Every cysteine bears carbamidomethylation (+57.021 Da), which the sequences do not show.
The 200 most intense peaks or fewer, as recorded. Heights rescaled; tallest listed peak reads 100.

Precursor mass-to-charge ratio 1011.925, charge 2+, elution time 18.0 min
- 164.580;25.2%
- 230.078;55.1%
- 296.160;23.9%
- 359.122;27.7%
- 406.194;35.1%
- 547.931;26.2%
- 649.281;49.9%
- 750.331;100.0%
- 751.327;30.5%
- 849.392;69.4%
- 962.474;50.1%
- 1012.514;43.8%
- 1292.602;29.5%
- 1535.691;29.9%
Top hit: NDEENEDSQLVTNEGSDK
Match confidence: almost certain, 99%
Theoretical neutral mass: 2021.8298 Da
Measured neutral mass: 2021.835 Da
Fragment annotation: 406.194 [y4]; 649.281 [y6]; 750.331 [y7]; 849.392 [y8]; 962.474 [y9]; 1292.602 [y12]; 1535.691 [y14]; 230.078 [b2]; 359.122 [b3]

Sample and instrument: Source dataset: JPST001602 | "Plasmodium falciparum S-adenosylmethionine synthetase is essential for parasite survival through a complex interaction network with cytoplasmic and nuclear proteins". Sample conditions: organism: Plasmodium falciparum; strain: NF54; extract: streptavidin pull-down of biotinylated proteins; method: nanoLC-MS/MS Orbitrap Exploris 480 DDA positive mode. The digesting enzyme was trypsin. Spectra were acquired by HCD fragmentation.